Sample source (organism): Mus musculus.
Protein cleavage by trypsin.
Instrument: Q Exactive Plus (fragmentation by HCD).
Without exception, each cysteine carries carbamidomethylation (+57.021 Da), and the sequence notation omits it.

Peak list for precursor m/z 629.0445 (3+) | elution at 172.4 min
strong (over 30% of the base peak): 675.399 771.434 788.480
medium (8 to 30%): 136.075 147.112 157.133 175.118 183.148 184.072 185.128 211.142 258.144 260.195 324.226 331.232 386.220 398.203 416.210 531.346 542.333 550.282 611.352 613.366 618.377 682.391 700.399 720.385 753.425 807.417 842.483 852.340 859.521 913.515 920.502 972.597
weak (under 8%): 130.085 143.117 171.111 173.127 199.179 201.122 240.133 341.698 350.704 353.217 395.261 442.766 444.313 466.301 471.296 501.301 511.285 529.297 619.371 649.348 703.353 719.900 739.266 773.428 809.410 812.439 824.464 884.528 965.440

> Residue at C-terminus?
Lysine (K).

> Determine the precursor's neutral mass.
1884.112 Da, obtained as 3 × (m/z − 1.00728).

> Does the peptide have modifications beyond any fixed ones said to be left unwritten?
No, none.

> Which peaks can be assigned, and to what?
[(147.112, "y1 +K"), (260.195, "y2 +L"), (331.232, "y3 +A"), (444.313, "y4 +L"), (531.346, "y5 +S"), (618.377, "y6 +S"), (675.399, "y7 +G"), (788.480, "y8 +L"), (859.521, "y9 +A"), (972.597, "y10 +L"), (240.133, "b3 +AAP"), (353.217, "b4 +I"), (466.301, "b5 +L"), (613.366, "b6 +F"), (771.434, "b8 +AS"), (913.515, "b10 +AA"), (130.085, "y1-NH3"), (753.425, "b8-H2O"), (824.464, "b9-H2O"), (143.117, "internal-LG-CO"), (157.133, "internal-AL-CO"), (171.111, "internal-LG"), (173.127, "internal-SL-CO"), (183.148, "internal-PI-CO"), (185.128, "internal-AL"), (201.122, "internal-SL"), (211.142, "internal-PI"), (258.144, "internal-LGS"), (324.226, "internal-PIL"), (395.261, "internal-APIL"), (471.296, "internal-PILF"), (542.333, "internal-PILFA")]

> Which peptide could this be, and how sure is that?
AAPILFASAALALGSSLALK
Estimated confidence: 0.98
Alternative assignments: n/a

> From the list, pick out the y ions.
y1, y2, y3, y4, y5, y6, y7, y8, y9 and y10.

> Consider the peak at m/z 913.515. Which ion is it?
For m/z 913.515, the assignment is b10: the first 10 residues (AAPILFASAA), charge 1+.

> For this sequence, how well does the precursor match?
The deviation from the calculated m/z of 629.0434 is +1.7 ppm.

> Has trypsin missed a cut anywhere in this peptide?
None present.